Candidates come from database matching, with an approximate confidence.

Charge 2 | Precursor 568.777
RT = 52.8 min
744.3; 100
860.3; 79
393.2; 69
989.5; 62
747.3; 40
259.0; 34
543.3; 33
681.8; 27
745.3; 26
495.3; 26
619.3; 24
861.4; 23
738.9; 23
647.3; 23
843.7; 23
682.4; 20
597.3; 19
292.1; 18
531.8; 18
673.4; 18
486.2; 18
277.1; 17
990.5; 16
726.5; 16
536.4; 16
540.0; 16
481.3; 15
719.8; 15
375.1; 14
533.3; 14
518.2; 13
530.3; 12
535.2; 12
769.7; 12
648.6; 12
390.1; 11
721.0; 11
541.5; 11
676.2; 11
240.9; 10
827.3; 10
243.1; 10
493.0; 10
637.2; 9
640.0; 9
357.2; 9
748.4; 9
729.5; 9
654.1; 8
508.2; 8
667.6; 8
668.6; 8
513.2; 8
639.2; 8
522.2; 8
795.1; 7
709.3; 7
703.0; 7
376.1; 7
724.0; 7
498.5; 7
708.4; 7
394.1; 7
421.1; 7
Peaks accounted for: [(277.1, "y2"), (390.1, "y3"), (518.2, "y4"), (647.3, "y5"), (744.3, "y6"), (292.1, "b2"), (393.2, "b3"), (619.3, "b5"), (747.3, "b6"), (860.3, "b7"), (989.5, "b8"), (827.3, "y7-H2O"), (375.1, "b3-H2O"), (394.1, "b3 M+1"), (745.3, "y6 M+1"), (748.4, "b6 M+1"), (861.4, "b7 M+1"), (990.5, "b8 M+1")]
Putative IDs:
- KYTPEQIEE [firm]
Mods: none | Formula: C50H77N11O19 | Matched intensity: 48% | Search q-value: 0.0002 | From protein: Glutathione synthetase large chain (gsa1, P35669) | Location: 5-13 | Species: Schizosaccharomyces pombe | Measured neutral mass: 1135.539 Da | Residues the ladder does not order: K1-Y2

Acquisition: Species sampled: Schizosaccharomyces pombe OY26. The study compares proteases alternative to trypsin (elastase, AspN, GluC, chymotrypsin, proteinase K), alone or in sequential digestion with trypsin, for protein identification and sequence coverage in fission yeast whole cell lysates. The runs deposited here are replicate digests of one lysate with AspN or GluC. Conditions of this sample: strain: oy26; material: whole cell lysate; extract: in-gel digest with GluC. Cleavage enzyme: Glu-C. Precursors were fragmented using CID; instrument: LTQ Orbitrap Elite. Expect fragment mass errors of up to 0.5 m/z.